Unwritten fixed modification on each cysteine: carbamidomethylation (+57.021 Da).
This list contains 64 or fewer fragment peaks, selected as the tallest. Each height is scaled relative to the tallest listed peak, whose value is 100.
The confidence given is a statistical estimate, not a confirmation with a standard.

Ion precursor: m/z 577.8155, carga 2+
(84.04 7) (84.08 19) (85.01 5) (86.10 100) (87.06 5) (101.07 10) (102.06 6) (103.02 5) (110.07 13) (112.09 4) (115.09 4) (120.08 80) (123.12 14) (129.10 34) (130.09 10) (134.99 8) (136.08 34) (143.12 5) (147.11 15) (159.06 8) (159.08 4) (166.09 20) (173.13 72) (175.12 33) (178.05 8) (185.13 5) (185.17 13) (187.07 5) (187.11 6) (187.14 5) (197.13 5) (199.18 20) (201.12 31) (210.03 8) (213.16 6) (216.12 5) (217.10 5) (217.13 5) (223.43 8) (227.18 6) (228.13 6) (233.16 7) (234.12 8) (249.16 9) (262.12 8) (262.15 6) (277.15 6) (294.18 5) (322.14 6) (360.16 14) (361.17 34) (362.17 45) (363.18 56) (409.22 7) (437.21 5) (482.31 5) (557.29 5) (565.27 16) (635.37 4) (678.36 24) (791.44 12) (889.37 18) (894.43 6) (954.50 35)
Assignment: TVYLIQFDR (confidence 99%)
Mods: none
Precursor mass error: +2.8 ppm
Intensity explained: 50%
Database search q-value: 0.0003
Source protein: Trafficking protein particle complex subunit 31 (TRS31, Q03337)
Position in protein: 264-272
Measured neutral mass: 1153.616 Da
Residues whose order the peaks leave open: T1-V2, F7-D8
What each peak is: Q-17 immonium = 84.04; L/I immonium = 86.10; Q immonium = 101.07; R-17 immonium = 112.09; F immonium = 120.08; Y immonium = 136.08; a2 = 173.13; y1 = 175.12; int(LI-28) = 199.18; b2 = 201.12; int(LI) = 227.18; int(YL-28) = 249.16; int(YL) = 277.15; y3 = 437.21; y4 = 565.27; y5 = 678.36; y6 = 791.44; y7 = 954.50

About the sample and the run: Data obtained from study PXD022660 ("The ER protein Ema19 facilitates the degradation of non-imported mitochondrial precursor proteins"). The study covers Chlamydomonas reinhardtii and Saccharomyces cerevisiae. The sample: material: cell lysate; medium: full medium with 2% glucose; extract: GFP-Trap co-immunoprecipitation, on-bead tryptic digest. Proteins were digested with trypsin. Data were collected on Q Exactive HF. Where isotope peaks gave a fragment's charge, it was converted to its singly charged m/z.